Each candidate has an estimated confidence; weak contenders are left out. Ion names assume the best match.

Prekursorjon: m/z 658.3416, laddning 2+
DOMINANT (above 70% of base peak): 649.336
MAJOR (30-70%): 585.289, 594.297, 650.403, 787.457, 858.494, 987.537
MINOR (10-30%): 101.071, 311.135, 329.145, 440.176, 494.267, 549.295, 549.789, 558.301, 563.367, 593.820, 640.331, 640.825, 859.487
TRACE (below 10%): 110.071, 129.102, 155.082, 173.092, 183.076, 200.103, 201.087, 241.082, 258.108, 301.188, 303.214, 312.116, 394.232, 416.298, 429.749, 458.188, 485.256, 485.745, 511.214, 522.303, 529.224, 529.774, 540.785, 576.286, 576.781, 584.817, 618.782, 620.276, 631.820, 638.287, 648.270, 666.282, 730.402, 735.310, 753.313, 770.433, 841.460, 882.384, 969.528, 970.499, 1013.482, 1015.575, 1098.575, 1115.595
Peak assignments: 303.21: y2 +RK, 416.30: y3 +I, 563.37: y4 +F, 650.40: y5 +S, 787.46: y6 +H, 394.23: y6²⁺, 858.49: y7 +A, 429.75: y7²⁺, 987.54: y8 +E, 1115.60: y9 +Q, 558.30: y9²⁺, 593.82: y10²⁺ +A, 201.09: b2 +EA, 329.15: b3 +Q, 458.19: b4 +E, 529.22: b5 +A, 666.28: b6 +H, 753.31: b7 +S, 585.29: b10²⁺ +FIR, 129.10: y1-H2O, 770.43: y6-NH3, 841.46: y7-NH3, 969.53: y8-H2O, 1098.58: y9-NH3, 549.30: y9-H2O²⁺, 549.79: y9-NH3²⁺, 584.82: y10-H2O²⁺, 183.08: b2-H2O, 311.14: b3-H2O, 312.12: b3-NH3, 440.18: b4-H2O, 511.21: b5-H2O, 648.27: b6-H2O, 735.31: b7-H2O, 576.29: b10-H2O²⁺, 576.78: b10-NH3²⁺, 173.09: a2, 638.29: a6, 649.34: prec-H2O²⁺, 200.10: int(AQ), 258.11: int(QE), 101.07: Imm-Q, 110.07: Imm-H
Proposed sequence: EAQEAHSFIRK (99%)
PTMs: none | Molecular formula: C57H90N18O18 | Mass error: +0.5 ppm | Share of listed intensity explained: 80% | Bonds covered: 10 of 10 | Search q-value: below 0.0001 | From protein: Triosephosphate isomerase (tpiA, B2UP29) | Position in protein: 185-195 | Species: Akkermansia muciniphila | Precursor neutral mass: 1314.669 Da | Order not fixed by the main ion series: none

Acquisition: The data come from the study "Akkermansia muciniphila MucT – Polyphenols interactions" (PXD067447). The sample under study is from Akkermansia muciniphila ATCC BAA-835. Sample conditions: strain: MucT (ATCC BAA-835); material: cells; medium: basal medium; treatment: vehicle control; time: 12 h. Protease for the digest: trypsin. Spectra were acquired by HCD fragmentation; the instrument was Orbitrap Exploris 480.